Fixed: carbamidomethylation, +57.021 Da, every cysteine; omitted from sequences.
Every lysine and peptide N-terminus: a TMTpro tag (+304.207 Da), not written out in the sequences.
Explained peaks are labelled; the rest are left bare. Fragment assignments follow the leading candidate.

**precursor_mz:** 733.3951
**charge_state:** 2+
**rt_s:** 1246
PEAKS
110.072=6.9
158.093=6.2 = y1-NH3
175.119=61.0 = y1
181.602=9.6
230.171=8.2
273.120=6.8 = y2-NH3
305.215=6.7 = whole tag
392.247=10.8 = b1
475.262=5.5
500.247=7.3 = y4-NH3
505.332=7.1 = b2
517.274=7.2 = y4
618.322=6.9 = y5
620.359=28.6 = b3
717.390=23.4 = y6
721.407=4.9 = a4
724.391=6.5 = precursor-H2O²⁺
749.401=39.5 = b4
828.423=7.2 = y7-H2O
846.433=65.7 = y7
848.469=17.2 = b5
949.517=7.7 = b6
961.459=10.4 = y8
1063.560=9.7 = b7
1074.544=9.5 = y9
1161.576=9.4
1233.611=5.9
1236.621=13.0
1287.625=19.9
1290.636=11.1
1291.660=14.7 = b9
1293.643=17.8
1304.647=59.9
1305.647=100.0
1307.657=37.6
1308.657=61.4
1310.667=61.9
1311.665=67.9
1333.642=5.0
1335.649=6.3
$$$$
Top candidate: SLDEVTNLDR (99%)
PTMs: only the fixed ones
Elemental formula: C55[13C]7H105N15[15N]2O23
Calculated mass: 1464.7745 Da
Matched intensity: 42%
Bond coverage: 8 of 9
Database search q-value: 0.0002
Observed mass: 1464.776 Da
Peptide ends: one end was not made by the enzyme
Residues the ladder does not order: L8-D9

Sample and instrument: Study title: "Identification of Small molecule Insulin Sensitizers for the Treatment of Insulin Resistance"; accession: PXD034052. Sample source (organism): Mus musculus. The sample: multiplex: pooled TMTpro-16plex channels of mixed experimental conditions. Protease for the digest: trypsin. Mass spectrometer Orbitrap Eclipse, fragmentation HCD.